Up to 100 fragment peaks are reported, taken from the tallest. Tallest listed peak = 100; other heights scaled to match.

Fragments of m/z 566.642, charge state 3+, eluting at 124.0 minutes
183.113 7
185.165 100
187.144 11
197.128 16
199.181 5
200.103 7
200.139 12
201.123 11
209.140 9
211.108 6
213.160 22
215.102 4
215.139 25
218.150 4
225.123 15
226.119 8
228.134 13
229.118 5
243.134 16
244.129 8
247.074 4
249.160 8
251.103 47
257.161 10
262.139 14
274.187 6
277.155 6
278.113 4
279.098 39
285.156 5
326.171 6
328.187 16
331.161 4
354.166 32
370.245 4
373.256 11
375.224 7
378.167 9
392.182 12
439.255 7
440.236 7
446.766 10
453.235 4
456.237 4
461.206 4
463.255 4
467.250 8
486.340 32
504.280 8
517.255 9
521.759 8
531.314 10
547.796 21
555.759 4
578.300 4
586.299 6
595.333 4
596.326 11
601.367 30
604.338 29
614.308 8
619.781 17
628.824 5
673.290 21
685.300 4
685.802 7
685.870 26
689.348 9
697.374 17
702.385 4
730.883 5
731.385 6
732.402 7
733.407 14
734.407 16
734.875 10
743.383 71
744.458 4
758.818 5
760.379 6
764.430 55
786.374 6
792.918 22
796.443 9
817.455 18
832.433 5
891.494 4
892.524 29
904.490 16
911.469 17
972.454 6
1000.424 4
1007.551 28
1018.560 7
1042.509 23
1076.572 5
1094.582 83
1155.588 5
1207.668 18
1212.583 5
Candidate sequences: {"LVDYLSDKYDIVVR": "99%"}
PTMs: none
Calculated mass: 1696.9036 Da
Explained intensity: 58%
Bonds covered: 12 of 13
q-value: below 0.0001
Organism: Chlorobaculum tepidum
Fragment ions:
m/z 185.17: a2
m/z 1094.58: y9
m/z 743.38: y12(2+)
m/z 764.43: y6
m/z 251.10: DY-CO internal
m/z 279.10: DY internal
m/z 486.34: y4
m/z 601.37: y5
m/z 892.52: y7
m/z 604.34: b5
m/z 1007.55: y8
m/z 685.87: y11(2+)
m/z 213.16: b2
m/z 792.92: y13(2+)
m/z 547.80: y9(2+)
m/z 1207.67: y10
m/z 328.19: b3
m/z 392.18: DYL internal
m/z 373.26: y3
m/z 201.12: LS internal
m/z 446.77: y7(2+)
m/z 734.88: y12-NH3(2+)
m/z 257.16: y2-NH3
m/z 378.17: VDY internal
m/z 244.13: DK internal
m/z 249.16: YL-CO internal
m/z 504.28: y8(2+)
m/z 183.11: LS-H2O internal
m/z 274.19: y2
m/z 277.16: YL internal
m/z 1212.58: b10
m/z 229.12: DI internal
m/z 1076.57: y9-H2O
m/z 595.33: y10-H2O(2+)
m/z 331.16: SDK internal
m/z 215.10: VD internal
Probable co-eluting peptide: ELAQTIMDVTGVHQR/3 at m/z 566.63, with b2 243.13, y3 440.24, y5 596.33, y6 697.37, y7 796.44, y8 911.47, y9 1042.51, y10 1155.59

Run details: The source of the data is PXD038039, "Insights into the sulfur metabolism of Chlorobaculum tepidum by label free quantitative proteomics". The material is from Chlorobaculum tepidum TLS. Conditions of this sample: material: whole cell lysate; time: 20 hours post incubation. The proteins were cleaved with trypsin. The spectra were recorded with HCD fragmentation.